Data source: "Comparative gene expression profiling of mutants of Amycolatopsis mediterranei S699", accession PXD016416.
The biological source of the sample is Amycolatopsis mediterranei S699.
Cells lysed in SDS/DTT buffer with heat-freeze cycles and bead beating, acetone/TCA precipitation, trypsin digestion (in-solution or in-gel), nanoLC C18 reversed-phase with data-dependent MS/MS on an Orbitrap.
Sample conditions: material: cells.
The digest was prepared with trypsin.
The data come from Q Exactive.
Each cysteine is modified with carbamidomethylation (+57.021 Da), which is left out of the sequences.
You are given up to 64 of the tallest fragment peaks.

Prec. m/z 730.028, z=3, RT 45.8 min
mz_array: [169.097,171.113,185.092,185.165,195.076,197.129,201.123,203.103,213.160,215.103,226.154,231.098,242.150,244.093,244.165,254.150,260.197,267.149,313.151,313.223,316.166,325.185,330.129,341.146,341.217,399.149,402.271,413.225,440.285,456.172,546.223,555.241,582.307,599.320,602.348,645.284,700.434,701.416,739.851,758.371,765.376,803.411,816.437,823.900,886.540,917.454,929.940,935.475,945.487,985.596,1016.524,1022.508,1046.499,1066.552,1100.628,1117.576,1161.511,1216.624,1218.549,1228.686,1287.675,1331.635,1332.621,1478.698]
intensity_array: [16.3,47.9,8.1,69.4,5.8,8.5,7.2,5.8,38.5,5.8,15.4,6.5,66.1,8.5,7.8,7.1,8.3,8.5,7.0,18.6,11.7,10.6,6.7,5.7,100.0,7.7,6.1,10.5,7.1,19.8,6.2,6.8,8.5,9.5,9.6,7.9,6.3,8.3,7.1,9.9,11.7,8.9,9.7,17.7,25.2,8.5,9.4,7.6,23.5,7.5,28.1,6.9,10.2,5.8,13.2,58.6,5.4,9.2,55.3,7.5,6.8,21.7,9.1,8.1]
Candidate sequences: {"VIVDDPAFIGDENGFSVHTR": "99%"}
PTMs: none
Theoretical neutral mass: 2187.0596 Da
From protein: Biotin-dependent acyl-coenzyme A carboxylase alpha3 subunit (RAM_04760, A0A9R0U6B7)
Residues: 434-453
Precursor neutral mass: 2187.062 Da
Residues whose order the peaks leave open: V1-I2, V3-D5, P6-A7, G14-F15, S16-V17, H18-R20
Assigned peaks: 185.165 a2 | 213.160 b2 | 316.166 internal-PAF | 330.129 internal-VDD | 399.149 internal-DDPA | 413.225 y3 | 582.307 y5-NH3 | 599.320 y5 | 739.851 y13++ | 803.411 y7 | 823.900 y15++ | 917.454 y8 | 1046.499 y9 | 1161.511 y10 | 1218.549 y11 | 1331.635 y12 | 1478.698 y13
Further peaks fit a co-eluting peptide: VAAVTAEDVAEAALK (2+), giving 171.113 b2 | 242.150 b3 | 260.197 y2 | 341.217 b4 | 402.271 y4 | 602.348 y6 | 701.416 y7 | 945.487 y9 | 1016.524 y10 | 1117.576 y11 | 1287.675 y13